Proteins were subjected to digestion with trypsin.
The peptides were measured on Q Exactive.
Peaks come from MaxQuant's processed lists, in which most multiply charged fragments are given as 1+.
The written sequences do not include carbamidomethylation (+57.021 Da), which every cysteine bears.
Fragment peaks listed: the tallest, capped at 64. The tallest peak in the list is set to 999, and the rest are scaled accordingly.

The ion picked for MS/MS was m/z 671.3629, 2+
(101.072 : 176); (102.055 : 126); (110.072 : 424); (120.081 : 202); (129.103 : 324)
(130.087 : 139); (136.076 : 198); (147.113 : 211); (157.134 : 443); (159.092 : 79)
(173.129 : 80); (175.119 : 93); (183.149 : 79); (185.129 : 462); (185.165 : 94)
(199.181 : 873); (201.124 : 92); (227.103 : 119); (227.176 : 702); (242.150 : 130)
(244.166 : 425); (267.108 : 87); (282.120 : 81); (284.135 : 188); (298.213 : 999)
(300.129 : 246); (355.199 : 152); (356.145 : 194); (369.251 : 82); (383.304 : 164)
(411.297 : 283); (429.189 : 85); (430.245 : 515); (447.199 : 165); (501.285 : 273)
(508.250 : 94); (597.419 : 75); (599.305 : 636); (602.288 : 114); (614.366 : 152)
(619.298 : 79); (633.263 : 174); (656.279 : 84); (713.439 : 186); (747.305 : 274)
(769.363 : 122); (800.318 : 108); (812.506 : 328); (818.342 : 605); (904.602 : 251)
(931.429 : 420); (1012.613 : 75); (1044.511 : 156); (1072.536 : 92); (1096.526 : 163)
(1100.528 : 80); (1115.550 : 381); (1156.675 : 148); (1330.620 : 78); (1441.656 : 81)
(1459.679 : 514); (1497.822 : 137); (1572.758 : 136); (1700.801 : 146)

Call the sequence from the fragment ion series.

With m/z 671.3629 and charge 2+, the precursor has a neutral mass of 1340.711 Da.

We read the y series from the C-terminus, starting from water plus a proton (19.018):
y ion 300.129: +281.111 = an unresolved gap
y ion 447.199: +147.070 = F
y ion 633.263: +186.064 = tentatively W, or A + D, or E + G, order unknown
y ion 747.305: +114.042 = N
y ion 818.342: +71.037 = A
y ion 931.429: +113.087 = L/I
y ion 1044.511: +113.082 = L/I
y ion 1115.550: +71.039 = A
Remaining mass between the last y ion and MH+: 226.17 = a mass that would fit L/I + L/I

b series | from N-terminus | start H+ (1.007):
b2 227.176: +226.169 = a mass that would fit L/I + L/I
b3 298.213: +71.037 = A
b4 411.297: +113.084 = L/I

So far the sequence reads (226.169 Da)ALLAN(186.064 Da)F(281.111 Da), with masses in place of the unread parts. Mass does not tell L from I, so L stands for either.

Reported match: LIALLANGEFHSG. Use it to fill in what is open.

Gap 226.169 -> LI (226.168)
Gap 186.064 -> GE (186.064)
Gap 281.111 -> HSG (281.112)
Its calculated mass is 1340.709 Da, and the precursor gives 1340.711.

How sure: 99%
Peak labels:
102.06,immonium E
110.07,immonium H
120.08,immonium F
157.13,internal IA-CO
185.13,internal IA
199.18,a2
227.18,b2
282.12,y3-H2O
298.21,b3
300.13,y3
369.25,internal ALLA
383.30,a4
411.30,b4
429.19,y4-H2O
447.20,y4
633.26,y6
747.31,y7
818.34,y8
931.43,y9
1044.51,y10
1115.55,y11